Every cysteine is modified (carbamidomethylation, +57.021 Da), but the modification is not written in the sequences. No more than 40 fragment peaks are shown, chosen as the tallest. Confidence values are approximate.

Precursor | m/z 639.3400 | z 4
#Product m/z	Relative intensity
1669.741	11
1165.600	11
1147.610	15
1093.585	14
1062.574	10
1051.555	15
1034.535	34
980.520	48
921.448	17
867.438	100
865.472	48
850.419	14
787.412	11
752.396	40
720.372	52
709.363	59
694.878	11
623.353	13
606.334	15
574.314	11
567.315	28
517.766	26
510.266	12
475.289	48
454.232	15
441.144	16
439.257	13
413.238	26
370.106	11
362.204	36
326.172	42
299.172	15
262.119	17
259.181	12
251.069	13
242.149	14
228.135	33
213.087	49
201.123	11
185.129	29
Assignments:
867.438 y7+
709.363 b6+
720.372 y6+
213.087 PD internal
475.289 y4+
980.520 y8+
326.172 PDI internal
752.396 b13++
362.204 y3+
1034.535 b9+
228.135 QV internal
185.129 AI internal
567.315 PDILQ internal
517.766 b9++
413.238 LN[Deamidated]AI internal
921.448 b8+
262.119 FN internal
1051.555 y9+
454.232 EQVP internal
606.334 y5+
1147.610 b10+
850.419 y7-NH3+
242.149 LQ internal
439.257 PDIL internal
694.878 b12++
574.314 b10++
Interpretation: KHSEQVPDILQLN[Deamidated]AIFNMLNTK
Confidence: tentative, 60%
Not ruled out: KHSEQVPDILQ[Deamidated]LNAIFNMLNTK, speculative, 30%; KHSEQVPDILQLNAIFNMLNTK selected as M+1, speculative, 10%
Protein: Caspase-1 (CASP1, P29466)
Protein's organism: Homo sapiens
Neutral mass: 2553.331 Da

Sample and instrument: Sample from Homo sapiens. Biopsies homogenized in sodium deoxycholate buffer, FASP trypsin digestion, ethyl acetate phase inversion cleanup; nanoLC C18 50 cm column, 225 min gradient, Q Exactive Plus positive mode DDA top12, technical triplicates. Experimental condition: material: colon mucosa biopsy (sigmoid); clinical group: ulcerative colitis (non-inflamed tissue); method: nanoLC C18, Q Exactive Plus, positive DDA, label-free. Protease used: trypsin. Fragmentation technique: HCD.